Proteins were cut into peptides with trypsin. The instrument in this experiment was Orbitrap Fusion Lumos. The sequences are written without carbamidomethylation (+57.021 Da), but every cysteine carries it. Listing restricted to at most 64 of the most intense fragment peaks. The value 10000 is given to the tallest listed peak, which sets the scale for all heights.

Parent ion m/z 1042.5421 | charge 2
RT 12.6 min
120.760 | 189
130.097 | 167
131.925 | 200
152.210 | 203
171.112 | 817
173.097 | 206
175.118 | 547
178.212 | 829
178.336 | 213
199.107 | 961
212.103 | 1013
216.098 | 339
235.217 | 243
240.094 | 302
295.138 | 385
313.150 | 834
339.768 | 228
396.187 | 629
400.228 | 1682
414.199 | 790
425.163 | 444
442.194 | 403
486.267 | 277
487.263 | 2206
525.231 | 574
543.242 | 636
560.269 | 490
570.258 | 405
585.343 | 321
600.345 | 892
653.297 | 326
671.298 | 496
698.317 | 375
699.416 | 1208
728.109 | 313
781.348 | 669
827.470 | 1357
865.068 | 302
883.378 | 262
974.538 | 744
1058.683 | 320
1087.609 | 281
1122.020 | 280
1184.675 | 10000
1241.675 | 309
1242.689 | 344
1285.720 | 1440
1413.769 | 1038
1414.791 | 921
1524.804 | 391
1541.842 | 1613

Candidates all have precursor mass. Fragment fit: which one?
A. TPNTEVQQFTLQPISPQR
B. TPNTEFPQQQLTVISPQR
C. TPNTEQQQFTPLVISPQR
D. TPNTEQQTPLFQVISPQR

D, namely TPNTEQQTPLFQVISPQR.

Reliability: very high
Labelled peaks:
- a2, 171.112
- y1, 175.118
- b2, 199.107
- int. PN, 212.103
- int. NT, 216.098
- b3-H2O, 295.138
- b3, 313.150
- b4-H2O, 396.187
- y3, 400.228
- b4, 414.199
- int. PNTE, 442.194
- int. PLFQ, 486.267
- y4, 487.263
- b5-H2O, 525.231
- b5, 543.242
- y5, 600.345
- b6, 671.298
- y6, 699.416
- b7-H2O, 781.348
- y7, 827.470
- b8-NH3, 883.378
- y8, 974.538
- y10, 1184.675
- y11, 1285.720
- y12, 1413.769
- y13-NH3, 1524.804
- y13, 1541.842